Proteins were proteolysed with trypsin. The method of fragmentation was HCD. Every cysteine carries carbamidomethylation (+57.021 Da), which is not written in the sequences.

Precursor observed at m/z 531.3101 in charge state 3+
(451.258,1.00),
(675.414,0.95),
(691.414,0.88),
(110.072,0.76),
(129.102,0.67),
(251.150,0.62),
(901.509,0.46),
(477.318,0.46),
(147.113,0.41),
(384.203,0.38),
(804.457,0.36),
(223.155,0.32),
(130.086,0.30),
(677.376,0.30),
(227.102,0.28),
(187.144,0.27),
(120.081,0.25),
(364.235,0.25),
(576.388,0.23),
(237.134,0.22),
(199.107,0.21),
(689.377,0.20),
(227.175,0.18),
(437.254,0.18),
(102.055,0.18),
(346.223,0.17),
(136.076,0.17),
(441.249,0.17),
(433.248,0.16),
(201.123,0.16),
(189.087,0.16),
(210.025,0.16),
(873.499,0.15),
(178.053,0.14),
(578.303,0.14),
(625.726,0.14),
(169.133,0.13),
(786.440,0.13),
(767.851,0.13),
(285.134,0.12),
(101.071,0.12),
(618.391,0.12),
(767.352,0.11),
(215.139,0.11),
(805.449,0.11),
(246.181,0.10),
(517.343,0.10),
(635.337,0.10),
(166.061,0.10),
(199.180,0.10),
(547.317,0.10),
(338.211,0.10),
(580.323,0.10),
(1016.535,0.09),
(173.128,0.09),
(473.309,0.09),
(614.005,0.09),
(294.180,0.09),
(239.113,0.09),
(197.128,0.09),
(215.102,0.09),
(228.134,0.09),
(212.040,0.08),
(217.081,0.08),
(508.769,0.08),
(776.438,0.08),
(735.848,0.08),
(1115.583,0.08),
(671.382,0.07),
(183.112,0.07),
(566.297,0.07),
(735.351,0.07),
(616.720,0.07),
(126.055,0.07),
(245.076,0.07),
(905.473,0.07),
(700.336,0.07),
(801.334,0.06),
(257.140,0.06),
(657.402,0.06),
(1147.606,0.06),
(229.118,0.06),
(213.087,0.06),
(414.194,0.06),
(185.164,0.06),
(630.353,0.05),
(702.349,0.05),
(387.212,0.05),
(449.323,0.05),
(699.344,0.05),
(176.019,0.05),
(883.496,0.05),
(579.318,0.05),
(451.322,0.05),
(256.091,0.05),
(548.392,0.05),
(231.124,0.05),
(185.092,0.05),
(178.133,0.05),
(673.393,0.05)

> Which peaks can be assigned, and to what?
y1: 147.113
y4: 517.343
y5: 618.391
y6: 675.414
y6^2+: 338.211
y7: 804.457
y8: 901.509
y8^2+: 451.258
y9: 1016.535
y9^2+: 508.769
b2: 251.150
b3: 364.235
b4: 477.318
b5: 576.388
b6: 691.414
y1-H2O: 129.102
y1-NH3: 130.086
y6-H2O: 657.402
y7-H2O: 786.440
y8-H2O: 883.496
b3-H2O: 346.223
a2: 223.155
a4: 449.323
a5: 548.392
internal DP-CO: 185.092
internal TI-CO: 187.144
internal TI-H2O: 197.128
internal PE-CO: 199.107
internal LL-CO: 199.180
internal DP: 213.087
internal VD: 215.102
internal TI: 215.139
internal PE: 227.102
internal LL: 227.175
immonium E: 102.055
immonium H: 110.072

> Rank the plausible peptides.
* HLLLVDPEGTIRTK	0.99

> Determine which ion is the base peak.
That peak, m/z 451.258, is y8^2+: the last 8 residues (PEGTIRTK), charge 2+.